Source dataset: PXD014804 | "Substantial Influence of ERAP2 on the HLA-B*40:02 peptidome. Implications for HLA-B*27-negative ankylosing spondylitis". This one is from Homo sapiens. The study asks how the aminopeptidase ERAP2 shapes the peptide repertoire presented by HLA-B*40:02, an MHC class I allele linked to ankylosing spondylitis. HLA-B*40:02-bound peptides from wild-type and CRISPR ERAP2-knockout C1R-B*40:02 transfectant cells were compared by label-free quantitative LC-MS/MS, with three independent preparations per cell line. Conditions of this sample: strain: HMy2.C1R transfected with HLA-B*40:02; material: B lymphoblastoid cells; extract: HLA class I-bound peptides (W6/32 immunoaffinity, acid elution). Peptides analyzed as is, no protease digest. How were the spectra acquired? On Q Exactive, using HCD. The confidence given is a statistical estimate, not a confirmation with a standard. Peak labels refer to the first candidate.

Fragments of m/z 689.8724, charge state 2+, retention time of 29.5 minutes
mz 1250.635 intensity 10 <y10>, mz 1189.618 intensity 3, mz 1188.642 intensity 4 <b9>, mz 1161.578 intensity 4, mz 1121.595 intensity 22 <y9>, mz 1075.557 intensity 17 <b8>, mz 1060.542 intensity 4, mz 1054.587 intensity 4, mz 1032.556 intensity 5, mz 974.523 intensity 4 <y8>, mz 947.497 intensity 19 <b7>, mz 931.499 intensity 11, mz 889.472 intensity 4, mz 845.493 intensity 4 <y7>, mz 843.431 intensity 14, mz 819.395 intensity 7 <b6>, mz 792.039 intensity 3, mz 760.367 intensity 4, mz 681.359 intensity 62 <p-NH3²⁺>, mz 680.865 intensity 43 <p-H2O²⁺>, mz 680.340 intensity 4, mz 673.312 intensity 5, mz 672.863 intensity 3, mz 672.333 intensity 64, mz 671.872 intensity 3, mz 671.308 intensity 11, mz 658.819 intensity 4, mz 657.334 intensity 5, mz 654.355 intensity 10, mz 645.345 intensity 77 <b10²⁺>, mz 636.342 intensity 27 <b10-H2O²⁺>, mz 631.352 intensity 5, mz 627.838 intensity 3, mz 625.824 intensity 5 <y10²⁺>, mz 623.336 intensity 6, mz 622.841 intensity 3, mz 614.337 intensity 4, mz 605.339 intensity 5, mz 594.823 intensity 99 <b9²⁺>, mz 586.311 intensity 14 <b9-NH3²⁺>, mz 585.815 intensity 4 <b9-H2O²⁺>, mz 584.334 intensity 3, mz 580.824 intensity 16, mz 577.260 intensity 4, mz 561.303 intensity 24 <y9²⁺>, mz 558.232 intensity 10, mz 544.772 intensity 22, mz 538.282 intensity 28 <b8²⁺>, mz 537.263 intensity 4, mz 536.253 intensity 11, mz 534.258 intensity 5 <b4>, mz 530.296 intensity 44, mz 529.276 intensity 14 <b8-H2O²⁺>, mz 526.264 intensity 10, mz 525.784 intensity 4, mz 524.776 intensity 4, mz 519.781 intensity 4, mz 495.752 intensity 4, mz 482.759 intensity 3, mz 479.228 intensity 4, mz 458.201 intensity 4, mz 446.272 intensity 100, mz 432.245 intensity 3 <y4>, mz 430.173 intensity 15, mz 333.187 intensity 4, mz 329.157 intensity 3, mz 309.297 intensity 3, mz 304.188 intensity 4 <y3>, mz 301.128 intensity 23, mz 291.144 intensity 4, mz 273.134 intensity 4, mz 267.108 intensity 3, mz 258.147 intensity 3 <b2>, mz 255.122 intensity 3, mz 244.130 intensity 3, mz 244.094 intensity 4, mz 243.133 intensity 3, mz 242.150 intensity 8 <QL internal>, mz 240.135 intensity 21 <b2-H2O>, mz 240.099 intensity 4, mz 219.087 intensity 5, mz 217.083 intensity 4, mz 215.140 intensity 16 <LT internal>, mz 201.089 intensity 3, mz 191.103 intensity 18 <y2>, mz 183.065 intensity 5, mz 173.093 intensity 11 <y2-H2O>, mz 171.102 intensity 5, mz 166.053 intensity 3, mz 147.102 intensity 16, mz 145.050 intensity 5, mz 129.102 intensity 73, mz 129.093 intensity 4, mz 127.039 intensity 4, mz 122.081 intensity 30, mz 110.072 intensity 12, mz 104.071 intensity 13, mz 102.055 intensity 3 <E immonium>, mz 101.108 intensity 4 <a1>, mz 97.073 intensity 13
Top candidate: KEFEREKQLTA
Probability: 0.99
Modifications: none; Calculated mass: 1377.7252 Da; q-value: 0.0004; Source protein: Biogenesis of lysosome-related organelles complex 1 subunit 6 (BLOC1S6, Q9UL45); Residues: 156-166; Species: Homo sapiens; Order not shown by the fragments: R5-E6